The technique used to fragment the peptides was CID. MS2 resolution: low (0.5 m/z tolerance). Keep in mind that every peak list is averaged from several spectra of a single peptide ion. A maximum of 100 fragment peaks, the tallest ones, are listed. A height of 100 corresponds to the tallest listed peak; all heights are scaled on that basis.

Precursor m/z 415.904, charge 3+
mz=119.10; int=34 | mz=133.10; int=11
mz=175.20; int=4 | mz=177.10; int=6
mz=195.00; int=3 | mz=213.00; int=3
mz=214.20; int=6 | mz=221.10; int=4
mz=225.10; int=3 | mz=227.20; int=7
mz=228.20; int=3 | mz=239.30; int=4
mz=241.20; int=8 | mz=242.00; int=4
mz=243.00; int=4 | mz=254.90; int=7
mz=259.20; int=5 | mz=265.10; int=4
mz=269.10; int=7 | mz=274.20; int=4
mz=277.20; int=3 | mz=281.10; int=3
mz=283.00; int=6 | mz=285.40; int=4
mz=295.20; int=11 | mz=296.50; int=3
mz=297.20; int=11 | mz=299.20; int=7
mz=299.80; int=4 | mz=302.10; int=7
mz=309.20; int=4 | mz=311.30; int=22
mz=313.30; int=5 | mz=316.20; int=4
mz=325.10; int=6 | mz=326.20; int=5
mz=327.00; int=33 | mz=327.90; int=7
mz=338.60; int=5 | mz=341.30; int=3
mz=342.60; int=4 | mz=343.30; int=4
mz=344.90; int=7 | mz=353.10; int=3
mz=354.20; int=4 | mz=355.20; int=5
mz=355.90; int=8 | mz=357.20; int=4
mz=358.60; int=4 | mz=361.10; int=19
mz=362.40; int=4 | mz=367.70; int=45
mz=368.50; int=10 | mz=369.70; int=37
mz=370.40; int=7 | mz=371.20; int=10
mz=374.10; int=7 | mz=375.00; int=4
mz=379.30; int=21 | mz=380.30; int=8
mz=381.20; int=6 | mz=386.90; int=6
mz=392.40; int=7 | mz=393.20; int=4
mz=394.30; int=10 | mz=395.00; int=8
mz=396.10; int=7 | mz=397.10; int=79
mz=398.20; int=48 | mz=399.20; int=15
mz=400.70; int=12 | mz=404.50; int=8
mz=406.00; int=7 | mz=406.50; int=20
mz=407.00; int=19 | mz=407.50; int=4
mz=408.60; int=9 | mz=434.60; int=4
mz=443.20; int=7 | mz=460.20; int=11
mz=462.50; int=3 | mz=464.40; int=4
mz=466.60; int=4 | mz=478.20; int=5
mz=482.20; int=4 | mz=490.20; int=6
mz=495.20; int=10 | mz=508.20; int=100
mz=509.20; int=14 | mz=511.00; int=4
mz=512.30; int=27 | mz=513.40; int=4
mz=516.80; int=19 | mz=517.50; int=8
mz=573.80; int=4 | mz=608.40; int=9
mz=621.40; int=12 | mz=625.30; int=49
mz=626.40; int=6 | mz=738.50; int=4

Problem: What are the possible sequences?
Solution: VNIGQILM[Oxidation]SVR (almost certain)

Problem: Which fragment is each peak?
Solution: 274.20 -> y(2) +VR, 361.10 -> y(3) +S, 508.20 -> y(4) +M[Oxidation], 621.40 -> y(5) +L, 311.30 -> y(5)++, 367.70 -> y(6)++ +I, 460.20 -> y(8)++ +GQ, 516.80 -> y(9)++ +I, 214.20 -> b(2) +VN, 327.00 -> b(3) +I, 512.30 -> b(5) +GQ, 625.30 -> b(6) +I, 738.50 -> b(7) +L, 369.70 -> b(7)++, 509.20 -> y(4) M+1, 513.40 -> b(5) M+1, 626.40 -> b(6) M+1

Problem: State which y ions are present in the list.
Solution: y2, y3, y4, y5, y6, y8 and y9.

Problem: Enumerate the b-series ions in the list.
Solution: b2, b3, b5, b6 and b7.

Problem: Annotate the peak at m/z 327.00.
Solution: The peak at m/z 327.00 is the ion b(3), which here means the first 3 residues (VNI), charge 1+.

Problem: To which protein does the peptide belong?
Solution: Large ribosomal subunit protein uL16A (rpl1001, Q09127), residues 129 to 139.